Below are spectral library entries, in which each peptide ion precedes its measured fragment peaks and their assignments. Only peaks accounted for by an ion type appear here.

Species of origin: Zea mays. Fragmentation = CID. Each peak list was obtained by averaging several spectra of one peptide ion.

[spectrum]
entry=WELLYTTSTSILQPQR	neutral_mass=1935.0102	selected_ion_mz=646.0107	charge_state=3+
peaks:
ion at 288.126, 15 a2 / ion at 316.123, 7 b2 / ion at 400.224, 38 y3 / ion at 510.269, 9 y4-H2O / ion at 511.258, 20 y4-NH3 / ion at 528.279, 67 y4 / ion at 542.282, 18 b4 / ion at 641.365, 100 y5 / ion at 754.451, 20 y6 / ion at 841.482, 43 y7 /
ion at 942.536, 18 y8 / ion at 943.526, 6 y8 M+1 / ion at 1029.552, 17 y9
Match probability: 99%

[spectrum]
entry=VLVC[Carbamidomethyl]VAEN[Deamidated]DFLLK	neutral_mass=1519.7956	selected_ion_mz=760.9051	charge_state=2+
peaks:
ion at 213.157, 19 b2 / ion at 359.170, 10 int(VC[Carbamidomethyl]V) / ion at 472.251, 25 b4 / ion at 520.342, 9 y4 / ion at 543.328, 7 a5 / ion at 571.317, 14 b5 / ion at 605.286, 17 y10^2 / ion at 635.369, 14 y5 / ion at 654.823, 24 y11^2 / ion at 655.317, 26 y11^2 M+1 /
ion at 711.364, 11 y12^2 / ion at 750.390, 37 y6 / ion at 879.436, 41 y7 / ion at 950.469, 100 y8 / ion at 1049.539, 47 y9 / ion at 1209.571, 44 y10 / ion at 1308.639, 15 y11
Match probability: 99%

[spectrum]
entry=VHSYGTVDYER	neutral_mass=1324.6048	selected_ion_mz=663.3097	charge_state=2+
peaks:
ion at 225.094, 6 int(HS) / ion at 237.130, 21 b2 / ion at 324.159, 17 b3 / ion at 467.217, 13 y3 / ion at 469.213, 9 b4-H2O / ion at 544.245, 5 b5 / ion at 582.241, 10 y4 / ion at 604.759, 16 y10-H2O^2 / ion at 613.766, 59 y10^2 / ion at 645.291, 4 b6 /
ion at 654.293, 36 parent-H2O^2 / ion at 681.309, 5 y5 / ion at 782.356, 9 y6 / ion at 839.379, 38 y7 / ion at 859.380, 9 b8 / ion at 1002.436, 41 y8 / ion at 1071.459, 8 y9-H2O / ion at 1089.470, 100 y9
Match probability: 99%